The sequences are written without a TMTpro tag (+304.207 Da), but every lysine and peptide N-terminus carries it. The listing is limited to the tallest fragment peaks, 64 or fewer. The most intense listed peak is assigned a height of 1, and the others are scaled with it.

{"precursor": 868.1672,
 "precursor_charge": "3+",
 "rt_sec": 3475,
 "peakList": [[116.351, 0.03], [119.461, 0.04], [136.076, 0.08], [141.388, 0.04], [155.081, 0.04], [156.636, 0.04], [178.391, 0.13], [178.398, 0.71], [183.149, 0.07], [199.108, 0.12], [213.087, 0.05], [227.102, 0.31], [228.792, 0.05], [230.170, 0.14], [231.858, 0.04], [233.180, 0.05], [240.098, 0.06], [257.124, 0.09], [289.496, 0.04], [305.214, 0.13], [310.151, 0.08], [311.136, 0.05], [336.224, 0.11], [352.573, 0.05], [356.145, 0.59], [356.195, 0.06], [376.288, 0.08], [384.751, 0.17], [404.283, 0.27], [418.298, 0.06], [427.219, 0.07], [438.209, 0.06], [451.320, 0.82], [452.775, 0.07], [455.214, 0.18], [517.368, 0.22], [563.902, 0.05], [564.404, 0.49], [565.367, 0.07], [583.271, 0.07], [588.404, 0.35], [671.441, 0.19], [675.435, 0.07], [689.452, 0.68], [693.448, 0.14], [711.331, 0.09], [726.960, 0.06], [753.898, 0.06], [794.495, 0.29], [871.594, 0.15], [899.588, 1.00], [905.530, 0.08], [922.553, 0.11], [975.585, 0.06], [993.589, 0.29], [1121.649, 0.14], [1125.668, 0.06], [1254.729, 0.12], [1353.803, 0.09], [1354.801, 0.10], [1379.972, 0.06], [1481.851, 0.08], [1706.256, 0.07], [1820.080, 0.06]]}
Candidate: VLATPIPEEVQQAQTEIK, probability 99%
Formula: C104[13C]14H198N24[15N]4O36 | Mass error: -3.0 ppm | Explained intensity: 73% | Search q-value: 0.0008 | Protein match: Small ribosomal subunit protein uS7 (RPS5, P26783) | Taxon: Saccharomyces cerevisiae | Termini: one end was not made by the enzyme | Stretches of unproven order: P5-I6, P7-E9
Matched peaks:
internal-TP	199.108
internal-PE	227.102
internal-QQ	257.124
cleaved tag	305.214
internal-PEE	356.145
internal-VQQ	356.195
a1	376.288
b1	404.283
y1	451.320
y5-H2O^2	452.775
internal-PEEV	455.214
b2	517.368
y2	564.404
internal-PEEVQ	583.271
b3	588.404
b4-H2O	671.441
y3-H2O	675.435
b4	689.452
y3	693.448
internal-PEEVQQ	711.331
y4	794.495
a6	871.594
b6	899.588
y5-NH3	905.530
y5	922.553
y6-H2O	975.585
y6	993.589
y7	1121.649
b9	1254.729
b10	1353.803
b10+i	1354.801
b11	1481.851

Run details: Species: Saccharomyces cerevisiae. Sample details: strain: W303; material: cells; genotype: wild type; medium: YEPD (yeast extract, peptone, glucose); method: TMT isobaric labelling. The protease here was trypsin. Fragmented by HCD.